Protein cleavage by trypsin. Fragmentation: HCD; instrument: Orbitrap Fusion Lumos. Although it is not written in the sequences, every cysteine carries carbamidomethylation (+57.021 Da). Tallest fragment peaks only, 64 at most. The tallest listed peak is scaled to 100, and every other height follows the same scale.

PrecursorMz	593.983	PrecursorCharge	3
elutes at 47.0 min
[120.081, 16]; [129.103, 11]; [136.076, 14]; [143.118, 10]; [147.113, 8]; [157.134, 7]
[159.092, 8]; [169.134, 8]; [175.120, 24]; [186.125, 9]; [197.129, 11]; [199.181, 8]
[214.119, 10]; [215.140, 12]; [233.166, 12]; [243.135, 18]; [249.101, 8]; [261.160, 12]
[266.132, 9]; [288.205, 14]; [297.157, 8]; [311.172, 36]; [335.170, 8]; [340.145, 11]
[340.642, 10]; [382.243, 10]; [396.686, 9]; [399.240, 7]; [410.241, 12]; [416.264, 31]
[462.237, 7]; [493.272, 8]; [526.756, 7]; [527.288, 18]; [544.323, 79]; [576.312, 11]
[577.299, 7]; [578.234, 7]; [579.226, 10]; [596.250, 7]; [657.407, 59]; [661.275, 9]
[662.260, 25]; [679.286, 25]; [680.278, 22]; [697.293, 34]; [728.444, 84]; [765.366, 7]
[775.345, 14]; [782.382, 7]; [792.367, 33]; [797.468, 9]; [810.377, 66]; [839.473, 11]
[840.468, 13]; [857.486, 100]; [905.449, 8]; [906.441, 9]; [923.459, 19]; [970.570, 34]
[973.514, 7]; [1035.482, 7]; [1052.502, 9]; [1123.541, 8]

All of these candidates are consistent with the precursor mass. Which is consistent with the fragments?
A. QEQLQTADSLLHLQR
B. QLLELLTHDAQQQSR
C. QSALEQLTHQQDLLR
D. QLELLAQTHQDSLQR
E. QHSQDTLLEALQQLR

Choice E (QHSQDTLLEALQQLR). b and y ions matched in the spectrum: 2 for A, 1 for B, 2 for C, 2 for D and 16 for E.

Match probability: 99%
Peak identities: 175.120 is y1 +R, 288.205 is y2 +L, 416.264 is y3 +Q, 544.323 is y4 +Q, 657.407 is y5 +L, 728.444 is y6 +A, 857.486 is y7 +E, 970.570 is y8 +L, 596.250 is b5, 697.293 is b6 +T, 810.377 is b7 +L, 923.459 is b8 +L, 462.237 is b8^2+, 1052.502 is b9 +E, 526.756 is b9^2+, 1123.541 is b10 +A, 399.240 is y3-17, 839.473 is y7-18, 840.468 is y7-17, 249.101 is b2-17, 578.234 is b5-18, 679.286 is b6-18, 340.145 is b6-18^2+, 792.367 is b7-18, 396.686 is b7-18^2+, 905.449 is b8-18, 906.441 is b8-17, 1035.482 is b9-17, 782.382 is a7, 197.129 is internal-TL-18, 215.140 is internal-TL, 243.135 is internal-LE